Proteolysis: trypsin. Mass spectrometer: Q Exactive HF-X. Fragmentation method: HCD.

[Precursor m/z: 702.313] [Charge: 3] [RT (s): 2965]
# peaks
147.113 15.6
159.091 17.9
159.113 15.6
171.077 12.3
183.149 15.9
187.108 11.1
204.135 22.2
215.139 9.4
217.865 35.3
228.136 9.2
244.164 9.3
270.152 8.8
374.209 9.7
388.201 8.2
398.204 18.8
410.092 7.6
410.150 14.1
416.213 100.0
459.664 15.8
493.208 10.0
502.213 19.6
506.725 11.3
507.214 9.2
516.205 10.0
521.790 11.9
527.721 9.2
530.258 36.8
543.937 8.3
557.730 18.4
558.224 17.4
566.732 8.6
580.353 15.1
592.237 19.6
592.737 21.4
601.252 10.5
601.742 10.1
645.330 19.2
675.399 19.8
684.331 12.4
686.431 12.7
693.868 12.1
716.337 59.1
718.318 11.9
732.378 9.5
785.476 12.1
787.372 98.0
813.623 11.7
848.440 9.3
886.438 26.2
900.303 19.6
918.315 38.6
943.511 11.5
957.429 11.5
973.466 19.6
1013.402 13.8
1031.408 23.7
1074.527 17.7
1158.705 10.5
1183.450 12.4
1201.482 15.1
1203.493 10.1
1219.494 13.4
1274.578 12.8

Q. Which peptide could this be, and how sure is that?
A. M(ox)SQSHEDSLTSVAWNPDGK (confidence 99%)

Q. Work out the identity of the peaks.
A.
  147.113 y1
  159.091 immonium W
  171.077 b2-CH4SO
  187.108 y2-NH3
  204.135 y2
  215.139 internal-LT
  398.204 y4-H2O
  416.213 y4
  459.664 b8^2+
  516.205 b9^2+
  530.258 y5
  557.730 b10-H2O^2+
  558.224 b10-NH3^2+
  566.732 b10^2+
  601.252 b11-H2O^2+
  601.742 b11-NH3^2+
  716.337 y6
  787.372 y7
  886.438 y8
  900.303 b8-H2O
  918.315 b8
  973.466 y9
  1013.402 b9-H2O
  1031.408 b9
  1074.527 y10
  1201.482 b11-H2O
  1219.494 b11